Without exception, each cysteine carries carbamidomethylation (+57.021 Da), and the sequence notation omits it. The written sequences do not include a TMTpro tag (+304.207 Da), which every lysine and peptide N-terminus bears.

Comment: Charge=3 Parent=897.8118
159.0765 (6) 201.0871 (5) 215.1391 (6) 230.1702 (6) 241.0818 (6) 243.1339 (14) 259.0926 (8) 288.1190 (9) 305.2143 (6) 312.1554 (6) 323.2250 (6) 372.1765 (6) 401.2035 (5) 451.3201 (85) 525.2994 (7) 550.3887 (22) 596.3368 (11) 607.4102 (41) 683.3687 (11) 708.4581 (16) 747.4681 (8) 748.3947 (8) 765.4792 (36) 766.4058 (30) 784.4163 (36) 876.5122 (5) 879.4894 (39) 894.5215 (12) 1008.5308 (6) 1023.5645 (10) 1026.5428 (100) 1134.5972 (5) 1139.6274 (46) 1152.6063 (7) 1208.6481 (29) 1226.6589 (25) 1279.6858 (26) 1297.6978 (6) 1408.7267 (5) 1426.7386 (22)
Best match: GYASTIELSAELEEEGTGVK
Match probability: 0.99
Modified residues: only the fixed ones; Chemical formula: C105[13C]14H193N23[15N]4O42; Monoisotopic mass: 2690.4148 Da; Precursor mass error: -0.4 ppm; Order taken from the database: G1-Y2, I6-E7
Annotation:
159.0765 (6)(int AS) 201.0871 (5)(int AE) 215.1391 (6)(int TI) 230.1702 (6)(?) 241.0818 (6)(int EE-18) 243.1339 (14)(int IE) 259.0926 (8)(int EE) 288.1190 (9)(int SAE) 305.2143 (6)(whole tag) 312.1554 (6)(?) 323.2250 (6)(?) 372.1765 (6)(int ELE) 401.2035 (5)(int ELSA) 451.3201 (85)(y1) 525.2994 (7)(b2) 550.3887 (22)(y2) 596.3368 (11)(b3) 607.4102 (41)(y3) 683.3687 (11)(b4) 708.4581 (16)(y4) 747.4681 (8)(y5-18) 748.3947 (8)(?) 765.4792 (36)(y5) 766.4058 (30)(b5-18) 784.4163 (36)(b5) 876.5122 (5)(y6-18) 879.4894 (39)(b6-18) 894.5215 (12)(y6) 1008.5308 (6)(b7-18) 1023.5645 (10)(y7) 1026.5428 (100)(b7) 1134.5972 (5)(y8-18) 1139.6274 (46)(b8) 1152.6063 (7)(y8) 1208.6481 (29)(b9-18) 1226.6589 (25)(b9) 1279.6858 (26)(b10-18) 1297.6978 (6)(b10) 1408.7267 (5)(b11-18) 1426.7386 (22)(b11)

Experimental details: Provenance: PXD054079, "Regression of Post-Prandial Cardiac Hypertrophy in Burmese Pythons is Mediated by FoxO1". The specimen is from Python bivittatus. Sample details: material: heart ventricle tissue; mixed: pooled feeding timepoints (TMT multiplex). Peptides were generated by digestion with trypsin. Data acquired on Q Exactive HF-X. Fragments with a clear isotope pattern were recalculated as singly charged ions.